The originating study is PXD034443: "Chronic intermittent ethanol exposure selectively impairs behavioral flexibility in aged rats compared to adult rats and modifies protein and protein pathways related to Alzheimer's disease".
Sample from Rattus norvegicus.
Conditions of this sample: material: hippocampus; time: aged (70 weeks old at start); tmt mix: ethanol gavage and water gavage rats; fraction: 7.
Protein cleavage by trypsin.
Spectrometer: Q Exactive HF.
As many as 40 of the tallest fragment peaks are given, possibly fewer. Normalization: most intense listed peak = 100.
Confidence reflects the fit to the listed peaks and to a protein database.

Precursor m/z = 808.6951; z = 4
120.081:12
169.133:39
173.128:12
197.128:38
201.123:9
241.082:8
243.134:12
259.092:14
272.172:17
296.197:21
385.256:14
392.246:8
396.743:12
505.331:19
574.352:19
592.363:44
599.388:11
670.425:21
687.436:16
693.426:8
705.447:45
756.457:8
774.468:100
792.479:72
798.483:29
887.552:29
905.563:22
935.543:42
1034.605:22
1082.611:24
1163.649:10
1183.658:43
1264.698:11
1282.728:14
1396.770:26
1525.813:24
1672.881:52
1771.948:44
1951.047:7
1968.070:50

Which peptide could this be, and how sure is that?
{"(tmtpro)-SLSLSLEETPVVFENVTFHQATILPR": 0.99}

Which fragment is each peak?
272.17: y2 +PR, 385.26: y3 +L, 599.39: y5 +TI, 670.43: y6 +A, 798.48: y7 +Q, 935.54: y8 +H, 1082.61: y9 +F, 1183.66: y10 +T, 1282.73: y11 +V, 1396.77: y12 +N, 1525.81: y13 +E, 1672.88: y14 +F, 1771.95: y15 +V, 1968.07: y17 +PV, 392.25: b1 +(tmtpro)-S, 505.33: b2 +L, 592.36: b3 +S, 705.45: b4 +L, 792.48: b5 +S, 905.56: b6 +L, 1034.61: b7 +E, 1163.65: b8 +E, 1264.70: b9 +T, 1951.05: y17-NH3, 574.35: b3-H2O, 687.44: b4-H2O, 774.47: b5-H2O, 887.55: b6-H2O, 169.13: int PV-CO, 173.13: int LS-CO, 197.13: int PV, 201.12: int LS, 241.08: int EE-H2O, 243.13: int LE, 259.09: int EE, 296.20: int PVV, 120.08: Imm-F

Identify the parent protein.
Fatty acid synthase (Fasn, P12785), residues 902 to 927.

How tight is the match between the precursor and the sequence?
Theoretical m/z = 808.6951, thus error = 0.0 ppm.